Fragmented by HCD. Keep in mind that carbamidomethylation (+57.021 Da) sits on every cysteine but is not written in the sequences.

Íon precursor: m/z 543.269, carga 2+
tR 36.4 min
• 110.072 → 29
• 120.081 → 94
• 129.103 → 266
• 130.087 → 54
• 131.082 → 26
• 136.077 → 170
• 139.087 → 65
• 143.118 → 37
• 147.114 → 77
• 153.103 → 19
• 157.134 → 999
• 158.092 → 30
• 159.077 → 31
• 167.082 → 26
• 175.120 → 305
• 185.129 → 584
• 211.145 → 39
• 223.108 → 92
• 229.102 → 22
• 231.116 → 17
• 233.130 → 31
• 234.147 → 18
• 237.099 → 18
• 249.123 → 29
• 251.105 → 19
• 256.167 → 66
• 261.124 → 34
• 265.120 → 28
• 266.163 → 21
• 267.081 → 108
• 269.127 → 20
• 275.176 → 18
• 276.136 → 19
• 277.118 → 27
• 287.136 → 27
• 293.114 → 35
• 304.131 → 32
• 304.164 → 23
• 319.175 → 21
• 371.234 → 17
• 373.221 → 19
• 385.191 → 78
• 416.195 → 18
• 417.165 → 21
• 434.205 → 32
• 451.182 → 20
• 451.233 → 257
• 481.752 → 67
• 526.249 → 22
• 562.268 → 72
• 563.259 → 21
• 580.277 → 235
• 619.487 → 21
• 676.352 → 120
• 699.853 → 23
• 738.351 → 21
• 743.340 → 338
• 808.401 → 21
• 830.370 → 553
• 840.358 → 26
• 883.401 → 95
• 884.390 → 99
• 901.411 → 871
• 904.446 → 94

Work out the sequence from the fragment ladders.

With a charge of 2+, the precursor at m/z 543.269 amounts to 1084.523 Da as a neutral molecule.

y series from the C-terminal end, starting value H2O + H+ (19.018):
y1 175.120: +156.102 = R
y2 304.164: +129.044 = E
y3 451.233: +147.069 = F
y4 580.277: +129.044 = E
y5 743.340: +163.063 = Y
y6 830.370: +87.030 = S
y7 901.411: +71.041 = A
The last y ion falls 184.12 short of MH+, which corresponds to a gap, perhaps A + L/I

Reading from the N-terminal end, the b series starts at a proton (1.007):
b2 185.129: +184.122 = a gap, perhaps A + L/I
b3 256.167: +71.038 = A

These steps get as far as <184.122>ASYEFER, leaving the gaps open.

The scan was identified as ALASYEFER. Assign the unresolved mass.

Gap 184.122 -> AL (184.121)
The whole peptide comes to 1084.519 Da, against 1084.523 measured.

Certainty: 0.99
What each peak is:
- y1+, 175.120
- y2+, 304.164
- y3+, 451.233
- y4+, 580.277
- y5+, 743.340
- y6+, 830.370
- y7+, 901.411
- b2+, 185.129
- b3+, 256.167
- y1-NH3+, 158.092
- y2-NH3+, 287.136
- y3-NH3+, 434.205
- y4-H2O+, 562.268
- y7-H2O+, 883.401
- y7-NH3+, 884.390
- a2+, 157.134
- internal AS-CO, 131.082
- internal AS, 159.077
- internal SY-CO, 223.108
- internal EF-CO, 249.123
- internal SY, 251.105
- internal YE-CO, 265.120
- internal EF, 277.118
- internal YE, 293.114
- internal ASYE, 451.182
- immonium F, 120.081
- immonium Y, 136.077